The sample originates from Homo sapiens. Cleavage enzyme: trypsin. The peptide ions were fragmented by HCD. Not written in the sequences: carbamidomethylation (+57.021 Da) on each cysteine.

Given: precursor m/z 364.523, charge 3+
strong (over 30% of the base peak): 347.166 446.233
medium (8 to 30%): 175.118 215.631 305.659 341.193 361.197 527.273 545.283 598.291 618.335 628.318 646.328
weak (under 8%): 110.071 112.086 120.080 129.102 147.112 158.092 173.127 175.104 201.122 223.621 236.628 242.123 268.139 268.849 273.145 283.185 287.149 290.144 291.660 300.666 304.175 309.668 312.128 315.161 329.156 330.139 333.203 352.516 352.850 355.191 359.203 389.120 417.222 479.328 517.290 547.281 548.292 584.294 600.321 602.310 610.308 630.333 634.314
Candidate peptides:
#1 FRGPSTVGDR: 0.99
Theoretical neutral mass: 1090.5520 Da; Intensity explained: 74%; Protein: Acetyl-coenzyme A thioesterase (ACOT12, Q8WYK0); Position in protein: 235-244; Species: Homo sapiens; Neutral mass: 1090.547 Da; Order taken from the database: F1-R2
Annotated peaks: 112.086 -> immonium R-17, 120.080 -> immonium F, 158.092 -> y1-17, 173.127 -> internal TV-28, 175.118 -> y1, 201.122 -> internal TV, 223.621 -> y4^2+, 273.145 -> b5^2+, 287.149 -> b2-17, 290.144 -> y2, 304.175 -> b2, 329.156 -> y3-18, 330.139 -> y3-17, 333.203 -> a3, 347.166 -> y3, 361.197 -> b3, 446.233 -> y4, 527.273 -> b5-18, 545.283 -> b5, 547.281 -> y5, 618.335 -> a6, 628.318 -> b6-18, 634.314 -> y6, 646.328 -> b6